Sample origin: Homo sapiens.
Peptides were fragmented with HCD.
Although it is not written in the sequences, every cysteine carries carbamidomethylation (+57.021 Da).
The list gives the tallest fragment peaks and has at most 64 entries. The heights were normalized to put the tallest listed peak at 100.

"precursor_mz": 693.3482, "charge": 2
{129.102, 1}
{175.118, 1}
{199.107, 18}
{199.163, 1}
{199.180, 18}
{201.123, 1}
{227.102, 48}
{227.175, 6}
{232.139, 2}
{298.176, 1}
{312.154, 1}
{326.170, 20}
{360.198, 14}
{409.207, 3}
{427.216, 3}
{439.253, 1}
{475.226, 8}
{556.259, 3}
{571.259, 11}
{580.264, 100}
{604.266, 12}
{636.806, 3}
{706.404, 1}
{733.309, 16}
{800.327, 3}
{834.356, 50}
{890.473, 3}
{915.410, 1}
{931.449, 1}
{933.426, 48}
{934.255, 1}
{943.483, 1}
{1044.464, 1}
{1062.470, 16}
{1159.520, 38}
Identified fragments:
* 175.118 = y1 +R
* 232.139 = y2 +G
* 360.198 = y3 +Q
* 475.226 = y4 +D
* 604.266 = y5 +E
* 733.309 = y6 +E
* 834.356 = y7 +T
* 933.426 = y8 +V
* 1062.470 = y9 +E
* 1159.520 = y10 +P
* 580.264 = y10++
* 636.806 = y11++ +L
* 227.175 = b2 +LL
* 915.410 = y8-H2O
* 1044.464 = y9-H2O
* 571.259 = y10-H2O++
* 199.180 = a2
* 199.107 = PE-CO internal
* 201.123 = VT internal
* 227.102 = PE internal
* 326.170 = PEV internal
* 427.216 = PEVT internal
* 439.253 = LPEV internal
* 556.259 = PEVTE internal
Peptide: LLPEVTEEDQGR
P(correct): 99%
Modified residues: none; Molecular formula: C58H96N16O23; Theoretical neutral mass: 1384.6834 Da; Precursor mass error: -1.1 ppm; Matched intensity: 96%; Bond coverage: 11 of 11; Species: Homo sapiens